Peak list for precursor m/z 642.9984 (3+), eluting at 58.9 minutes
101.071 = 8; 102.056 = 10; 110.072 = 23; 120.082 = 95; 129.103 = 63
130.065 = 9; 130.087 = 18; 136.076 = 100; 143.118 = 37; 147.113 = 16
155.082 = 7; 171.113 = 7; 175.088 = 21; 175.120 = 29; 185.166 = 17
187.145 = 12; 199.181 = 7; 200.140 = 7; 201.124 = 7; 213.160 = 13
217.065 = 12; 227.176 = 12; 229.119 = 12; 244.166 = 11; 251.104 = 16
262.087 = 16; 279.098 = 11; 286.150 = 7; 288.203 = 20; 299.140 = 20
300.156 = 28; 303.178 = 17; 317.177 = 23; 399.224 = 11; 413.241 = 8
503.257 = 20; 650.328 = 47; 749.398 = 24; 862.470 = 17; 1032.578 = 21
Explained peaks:
175.120: y1
303.178: y2
503.257: y4
650.328: y5
749.398: y6
862.470: y7
1032.578: y9
262.087: b2
286.150: y2-NH3
143.118: int GI-CO
171.113: int GI
185.166: int LV-CO
199.181: int IL-CO
213.160: int LV
227.176: int IL
251.104: int DY-CO
279.098: int DY
101.071: imm. Q
102.056: imm. E
120.082: imm. F
136.076: imm. Y
Proposed peptides:
* M[Oxidation]NINDYKGILVFAEQR: 99%
Elemental formula: C85H135N23O26S; Monoisotopic mass: 1925.9669 Da; Precursor error: +3.3 ppm; Explained intensity: 62%; Backbone bonds with an ion: 8 of 15; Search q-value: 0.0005; From protein: Electron transfer flavoprotein subunit alpha (etfA, A0A0B7GWC8); Position in protein: 1-16

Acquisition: The sample: material: cell pellet. Proteins were cut into peptides with trypsin. MS/MS acquired on Q Exactive.